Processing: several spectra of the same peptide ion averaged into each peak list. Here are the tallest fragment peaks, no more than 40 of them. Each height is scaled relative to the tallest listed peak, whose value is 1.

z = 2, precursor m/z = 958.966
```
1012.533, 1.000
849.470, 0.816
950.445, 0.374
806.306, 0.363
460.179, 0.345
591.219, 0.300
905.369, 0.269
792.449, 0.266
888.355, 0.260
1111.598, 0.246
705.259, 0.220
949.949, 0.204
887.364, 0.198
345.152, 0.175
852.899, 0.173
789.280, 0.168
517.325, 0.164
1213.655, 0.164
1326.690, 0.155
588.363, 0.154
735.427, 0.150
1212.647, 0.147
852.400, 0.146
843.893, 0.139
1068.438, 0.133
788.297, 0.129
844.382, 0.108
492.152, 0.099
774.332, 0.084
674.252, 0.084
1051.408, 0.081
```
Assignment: NVMDMNTVYGGFAGSLIK
Confidence: 0.99
Lower-ranked matches: nothing close
PTMs: none; Calculated mass: 1915.9172 Da; Share of listed intensity explained: 98%; Residues the ladder does not order: N1-V2, G14-K18
Fragment annotation: y10 at 1012.533 | y9 at 849.470 | p-NH3^2 at 950.445 | b7 at 806.306 | b4 at 460.179 | b5 at 591.219 | b8 at 905.369 | y8 at 792.449 | b8-NH3 at 888.355 | y11 at 1111.598 | b6 at 705.259 | p-H2O^2 at 949.949 | b8-H2O at 887.364 | b3 at 345.152 | y16^2+i at 852.899 | b7-NH3 at 789.280 | y5 at 517.325 | y12+i at 1213.655 | y13 at 1326.690 | y6 at 588.363 | y7 at 735.427 | y12 at 1212.647 | y16^2 at 852.400 | y16-NH3^2 at 843.893 | b9 at 1068.438 | b7-H2O at 788.297 | y16-NH3^2+i at 844.382 | internal MDMN at 492.152 | b9-NH3 at 1051.408

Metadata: Species sampled: Zea mays. Fragmentation mode: CID.